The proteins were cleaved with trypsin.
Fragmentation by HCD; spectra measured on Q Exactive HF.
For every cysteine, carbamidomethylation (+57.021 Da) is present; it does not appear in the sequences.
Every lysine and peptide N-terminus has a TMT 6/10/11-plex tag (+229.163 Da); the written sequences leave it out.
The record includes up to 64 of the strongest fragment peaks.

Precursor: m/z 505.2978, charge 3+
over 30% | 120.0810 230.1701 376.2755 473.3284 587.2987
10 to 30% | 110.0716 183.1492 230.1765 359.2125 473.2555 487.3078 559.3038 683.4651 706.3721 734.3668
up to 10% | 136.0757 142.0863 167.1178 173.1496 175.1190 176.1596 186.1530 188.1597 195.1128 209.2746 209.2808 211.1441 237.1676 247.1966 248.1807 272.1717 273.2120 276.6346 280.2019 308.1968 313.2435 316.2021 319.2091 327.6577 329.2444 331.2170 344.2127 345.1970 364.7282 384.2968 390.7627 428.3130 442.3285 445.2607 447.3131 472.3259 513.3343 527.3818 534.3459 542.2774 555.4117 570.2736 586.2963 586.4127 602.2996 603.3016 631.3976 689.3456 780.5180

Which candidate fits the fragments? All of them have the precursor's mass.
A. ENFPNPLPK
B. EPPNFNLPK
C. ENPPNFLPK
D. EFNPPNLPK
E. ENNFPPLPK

E fits best.

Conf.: very high, 99%
Ion assignments:
120.0810,imm F
167.1178,int. PP-CO
183.1492,int. PL-CO
195.1128,int. PP
211.1441,int. PL
230.1701,intact tag
237.1676,y2++
308.1968,int. PPL
331.2170,a1
359.2125,b1
376.2755,y1
390.7627,y5++
445.2607,a2
473.2555,b2
473.3284,y2
559.3038,a3
570.2736,b3-NH3
586.4127,y3
587.2987,b3
683.4651,y4
706.3721,a4
734.3668,b4
780.5180,y5